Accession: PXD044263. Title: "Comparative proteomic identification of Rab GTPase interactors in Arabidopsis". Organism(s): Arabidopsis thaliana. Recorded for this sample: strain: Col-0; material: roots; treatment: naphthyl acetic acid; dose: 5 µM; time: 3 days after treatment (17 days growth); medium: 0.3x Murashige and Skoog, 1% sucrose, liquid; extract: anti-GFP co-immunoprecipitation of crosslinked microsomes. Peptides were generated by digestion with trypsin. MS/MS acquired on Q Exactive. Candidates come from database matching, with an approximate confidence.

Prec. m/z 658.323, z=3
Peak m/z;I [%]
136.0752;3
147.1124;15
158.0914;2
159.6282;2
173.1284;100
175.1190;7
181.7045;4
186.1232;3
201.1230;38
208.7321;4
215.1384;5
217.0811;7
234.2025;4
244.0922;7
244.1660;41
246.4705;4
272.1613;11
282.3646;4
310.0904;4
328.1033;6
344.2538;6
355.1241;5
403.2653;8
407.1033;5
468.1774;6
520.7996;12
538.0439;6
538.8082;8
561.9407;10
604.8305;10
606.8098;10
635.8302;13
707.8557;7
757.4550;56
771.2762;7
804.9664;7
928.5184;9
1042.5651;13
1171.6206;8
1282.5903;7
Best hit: SLAASEDQENGNPGSLAGKK
Estimated probability: 90%
Calculated mass: 1971.9498 Da
Explained intensity: 64%
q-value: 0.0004
Stretches of unproven order: S1-L2, A4-E9, G11-N12, P13-L16, A17-K19
Annotated peaks: y1 147.1124, y4 403.2653, y8 757.4550, y10 928.5184, y11 1042.5651, b2 201.1230, b3 272.1613, a2 173.1284, a3 244.1660, internal GK 186.1232, internal SE 217.0811, internal DQ 244.0922